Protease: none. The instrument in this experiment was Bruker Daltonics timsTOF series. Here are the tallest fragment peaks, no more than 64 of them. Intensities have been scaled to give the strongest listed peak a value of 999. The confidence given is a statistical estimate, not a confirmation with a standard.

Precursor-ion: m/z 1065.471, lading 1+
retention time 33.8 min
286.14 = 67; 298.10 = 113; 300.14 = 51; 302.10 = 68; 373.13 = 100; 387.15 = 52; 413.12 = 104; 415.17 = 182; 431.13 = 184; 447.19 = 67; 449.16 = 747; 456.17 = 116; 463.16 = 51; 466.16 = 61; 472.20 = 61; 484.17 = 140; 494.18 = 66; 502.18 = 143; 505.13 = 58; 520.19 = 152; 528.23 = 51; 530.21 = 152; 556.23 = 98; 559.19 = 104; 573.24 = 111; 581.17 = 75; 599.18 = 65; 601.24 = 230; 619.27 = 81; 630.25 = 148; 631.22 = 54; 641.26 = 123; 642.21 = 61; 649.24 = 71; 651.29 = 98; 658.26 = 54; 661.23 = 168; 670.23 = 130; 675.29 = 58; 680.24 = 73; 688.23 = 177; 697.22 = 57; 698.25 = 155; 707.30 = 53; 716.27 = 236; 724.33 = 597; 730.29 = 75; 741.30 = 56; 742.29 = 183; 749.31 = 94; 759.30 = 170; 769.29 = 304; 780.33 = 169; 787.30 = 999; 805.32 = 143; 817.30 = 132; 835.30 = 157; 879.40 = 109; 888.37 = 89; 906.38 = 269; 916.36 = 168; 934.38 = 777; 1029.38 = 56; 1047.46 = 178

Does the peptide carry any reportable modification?
No, none.

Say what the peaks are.
651.29: y6
780.33: y7
879.40: y8
286.14: b3
415.17: b4
472.20: b5
601.24: b6
716.27: b7
787.30: b8
934.38: b9
698.25: b7-H2O
769.29: b8-H2O
916.36: b9-H2O
573.24: a6
759.30: a8
906.38: a9
1047.46: precursor-H2O
302.10: internal GED
373.13: internal GEDA
431.13: internal EGED

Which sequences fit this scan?
GEVEGEDAFL
Certainty: almost certain

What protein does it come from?
Leucine zipper protein 1 (LUZP1, Q86V48), residues 356 to 365.

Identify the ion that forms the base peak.
Peak at m/z 787.30, assigned b8: the first 8 residues (GEVEGEDA), charge 1+.

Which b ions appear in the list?
b3, b4, b5, b6, b7, b8 and b9.

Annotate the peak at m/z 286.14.
You are looking at b3 at m/z 286.14, which corresponds to the first 3 residues (GEV), charge 1+.